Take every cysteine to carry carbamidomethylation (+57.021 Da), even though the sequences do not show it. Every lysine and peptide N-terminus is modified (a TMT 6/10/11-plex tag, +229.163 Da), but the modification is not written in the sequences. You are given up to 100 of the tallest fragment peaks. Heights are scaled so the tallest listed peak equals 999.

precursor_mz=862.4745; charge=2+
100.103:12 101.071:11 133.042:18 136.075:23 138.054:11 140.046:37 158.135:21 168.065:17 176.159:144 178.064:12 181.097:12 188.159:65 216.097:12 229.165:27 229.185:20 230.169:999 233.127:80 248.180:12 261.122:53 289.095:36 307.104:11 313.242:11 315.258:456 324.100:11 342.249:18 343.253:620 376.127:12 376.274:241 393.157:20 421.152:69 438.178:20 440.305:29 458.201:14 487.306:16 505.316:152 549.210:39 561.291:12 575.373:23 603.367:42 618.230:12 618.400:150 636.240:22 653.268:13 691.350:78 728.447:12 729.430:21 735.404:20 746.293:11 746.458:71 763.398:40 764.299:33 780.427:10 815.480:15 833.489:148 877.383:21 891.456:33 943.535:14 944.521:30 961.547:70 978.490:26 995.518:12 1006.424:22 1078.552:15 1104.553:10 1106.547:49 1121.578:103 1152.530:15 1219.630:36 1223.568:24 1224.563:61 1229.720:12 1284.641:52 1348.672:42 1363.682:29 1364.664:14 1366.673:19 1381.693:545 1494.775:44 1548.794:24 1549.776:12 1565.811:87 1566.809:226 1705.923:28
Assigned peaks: 376.274 y1; 505.316 y2; 618.400 y3; 746.458 y4; 833.489 y5; 961.547 y6; 1121.578 y7; 561.291 y7^2; 1284.641 y8; 1381.693 y9; 691.350 y9^2; 343.253 b1; 440.305 b2; 603.367 b3; 763.398 b4; 891.456 b5; 978.490 b6; 1106.547 b7; 1219.630 b8; 1348.672 b9; 487.306 y2-H2O; 728.447 y4-H2O; 729.430 y4-NH3; 815.480 y5-H2O; 943.535 y6-H2O; 944.521 y6-NH3; 1104.553 y7-NH3; 1363.682 y9-H2O; 1364.664 y9-NH3; 315.258 a1; 575.373 a3; 735.404 a4; 1078.552 a7; 216.097 int. QS; 233.127 int. PY-CO; 261.122 int. PY; 289.095 int. CQ; 324.100 int. YC; 376.127 int. CQS; 421.152 int. PYC; 549.210 int. PYCQ; 636.240 int. PYCQS; 764.299 int. PYCQSQ; 101.071 imm(Q); 133.042 imm(C(cam)); 136.075 imm(Y); 230.169 whole tag
Ranking: {"LPYCQSQLEK": 0.99}
Mods: only the fixed ones; Molecular formula: C71[13C]8H128N16[15N]2O22S; Theoretical neutral mass: 1722.9380 Da; Mass error: -2.1 ppm; Matched intensity: 80%

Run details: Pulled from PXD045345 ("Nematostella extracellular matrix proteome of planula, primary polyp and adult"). Taxon: Nematostella vectensis. Recorded for this sample: material: decellularized mesoglea (extracellular matrix). The digestion used trypsin. Spectra were acquired on Q Exactive.